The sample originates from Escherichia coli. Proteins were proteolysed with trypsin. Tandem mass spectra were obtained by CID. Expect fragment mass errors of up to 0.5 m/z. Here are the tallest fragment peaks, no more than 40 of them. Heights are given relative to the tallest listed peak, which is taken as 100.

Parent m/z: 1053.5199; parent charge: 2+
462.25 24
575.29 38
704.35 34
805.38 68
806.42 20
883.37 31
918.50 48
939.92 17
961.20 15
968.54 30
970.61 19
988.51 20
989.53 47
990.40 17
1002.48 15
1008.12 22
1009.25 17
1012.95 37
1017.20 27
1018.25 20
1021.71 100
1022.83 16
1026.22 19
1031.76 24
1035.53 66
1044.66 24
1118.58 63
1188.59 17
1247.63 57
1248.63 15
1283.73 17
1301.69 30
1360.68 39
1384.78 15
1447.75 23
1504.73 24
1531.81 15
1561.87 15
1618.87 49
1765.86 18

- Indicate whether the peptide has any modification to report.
  Yes, oxidation on M5.

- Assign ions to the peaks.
  462.25 -> y4; 575.29 -> y5; 704.35 -> y6; 805.38 -> y7; 918.50 -> y8; 989.53 -> y9; 1118.58 -> y10; 1247.63 -> y11; 1360.68 -> y12; 1447.75 -> y13; 1504.73 -> y14; 1561.87 -> y15; 1618.87 -> y16; 1765.86 -> y17; 883.37 -> y17^2; 939.92 -> y18^2; 968.54 -> y19^2; 988.51 -> b11; 1188.59 -> b13; 1301.69 -> b14; 1531.81 -> b16; 970.61 -> b11-H2O; 1283.73 -> b14-H2O; 1384.78 -> b15-H2O; 1044.66 -> prec-H2O^2; 806.42 -> y7 13C; 990.40 -> y9 13C; 1248.63 -> y11 13C

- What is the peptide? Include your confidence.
  1. GLGIM(+15.99)GGGSLEEALTELETGR (prob. 99%)

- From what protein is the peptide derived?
  NADH-quinone oxidoreductase subunit G (nuoG, Q8XCX2), residues 540 to 560.